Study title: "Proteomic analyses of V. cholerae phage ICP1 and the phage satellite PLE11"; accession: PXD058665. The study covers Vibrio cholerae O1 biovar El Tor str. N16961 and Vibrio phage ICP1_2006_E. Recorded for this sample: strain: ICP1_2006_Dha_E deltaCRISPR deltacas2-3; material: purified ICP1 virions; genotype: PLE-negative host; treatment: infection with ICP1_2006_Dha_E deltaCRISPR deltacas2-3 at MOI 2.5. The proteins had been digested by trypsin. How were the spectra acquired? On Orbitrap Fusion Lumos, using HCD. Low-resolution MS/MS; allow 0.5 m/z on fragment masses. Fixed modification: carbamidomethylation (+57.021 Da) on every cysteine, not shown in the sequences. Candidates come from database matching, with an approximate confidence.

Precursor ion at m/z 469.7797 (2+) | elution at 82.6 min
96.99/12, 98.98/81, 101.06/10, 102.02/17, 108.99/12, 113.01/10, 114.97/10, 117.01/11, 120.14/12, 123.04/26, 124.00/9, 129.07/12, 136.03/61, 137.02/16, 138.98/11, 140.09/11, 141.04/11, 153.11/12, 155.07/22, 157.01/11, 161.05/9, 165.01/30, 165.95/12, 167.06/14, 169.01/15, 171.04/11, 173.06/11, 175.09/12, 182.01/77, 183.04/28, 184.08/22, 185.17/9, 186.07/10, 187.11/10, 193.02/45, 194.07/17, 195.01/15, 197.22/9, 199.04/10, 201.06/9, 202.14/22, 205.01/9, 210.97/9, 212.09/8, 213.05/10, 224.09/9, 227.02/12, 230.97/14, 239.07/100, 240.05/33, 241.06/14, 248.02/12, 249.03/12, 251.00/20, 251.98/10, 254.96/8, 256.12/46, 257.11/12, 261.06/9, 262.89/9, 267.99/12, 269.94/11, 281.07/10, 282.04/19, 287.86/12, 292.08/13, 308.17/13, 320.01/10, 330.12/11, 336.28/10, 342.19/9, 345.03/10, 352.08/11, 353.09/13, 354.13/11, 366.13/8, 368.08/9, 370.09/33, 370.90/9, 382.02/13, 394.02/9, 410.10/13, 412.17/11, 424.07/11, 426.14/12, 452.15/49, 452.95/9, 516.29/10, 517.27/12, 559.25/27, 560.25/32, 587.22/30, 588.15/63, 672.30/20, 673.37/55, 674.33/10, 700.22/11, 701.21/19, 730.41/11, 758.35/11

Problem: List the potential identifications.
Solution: VRIFAIGY
Estimated confidence: firm

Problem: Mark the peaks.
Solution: 182.01: y1, 239.07: y2, 352.08: y3, 256.12: b2, 516.29: b4, 587.22: b5, 120.14: Imm-F, 136.03: Imm-Y

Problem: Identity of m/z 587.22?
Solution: The peak at m/z 587.22 comes from b5, that is, the first 5 residues (VRIFA), charge 1+.

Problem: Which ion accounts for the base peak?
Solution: Assignment for m/z 239.07: y2, i.e. the last 2 residues (GY), charge 1+.

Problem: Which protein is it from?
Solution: Uncharacterized protein ORF70 (ORF70, F1D192, Vibrio phage), residues 348 to 355.

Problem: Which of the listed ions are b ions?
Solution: b2, b4 and b5.